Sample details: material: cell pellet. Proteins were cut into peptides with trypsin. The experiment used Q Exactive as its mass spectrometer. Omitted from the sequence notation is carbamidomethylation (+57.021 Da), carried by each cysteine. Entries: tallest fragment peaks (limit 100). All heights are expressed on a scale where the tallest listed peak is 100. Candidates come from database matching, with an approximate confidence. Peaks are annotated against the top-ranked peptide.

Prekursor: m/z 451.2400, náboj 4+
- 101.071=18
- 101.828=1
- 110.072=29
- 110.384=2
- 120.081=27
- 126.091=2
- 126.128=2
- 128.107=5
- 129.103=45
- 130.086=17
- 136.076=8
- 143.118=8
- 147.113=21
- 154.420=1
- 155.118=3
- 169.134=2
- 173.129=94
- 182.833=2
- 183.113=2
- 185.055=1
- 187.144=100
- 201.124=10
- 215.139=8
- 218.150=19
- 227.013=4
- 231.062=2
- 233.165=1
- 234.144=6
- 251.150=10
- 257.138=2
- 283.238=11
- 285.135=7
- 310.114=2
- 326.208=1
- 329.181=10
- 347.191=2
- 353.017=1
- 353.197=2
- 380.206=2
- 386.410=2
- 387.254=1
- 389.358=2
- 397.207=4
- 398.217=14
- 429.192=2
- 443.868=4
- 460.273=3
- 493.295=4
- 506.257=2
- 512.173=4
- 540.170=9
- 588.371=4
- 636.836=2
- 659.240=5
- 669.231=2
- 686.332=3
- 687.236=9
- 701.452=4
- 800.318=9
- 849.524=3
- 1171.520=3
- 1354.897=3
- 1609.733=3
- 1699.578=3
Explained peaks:
* 110.072 = imm H
* 120.081 = imm F
* 129.103 = y1-18
* 130.086 = y1-17
* 147.113 = y1
* 187.144 = a2
* 201.124 = y2-17
* 215.139 = b2
* 218.150 = y2
* 231.062 = internal DD
* 257.138 = internal HF-28
* 285.135 = internal HF
* 310.114 = internal GDH
* 329.181 = y3-18
* 347.191 = y3
* 398.217 = internal HFI
* 460.273 = y4
* 493.295 = y8^2
* 588.371 = y5
* 636.836 = y11^2
* 701.452 = y6
Peptide call: TLSLDDGDHFIKIEAK (99%)
PTMs: none; Molecular formula: C80H128N20O27; Monoisotopic mass: 1800.9258 Da; Bonds covered: 9 of 15; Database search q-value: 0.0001; Order not fixed by the main ion series: T1-L2, S3-D5, D6-D8, H9-F10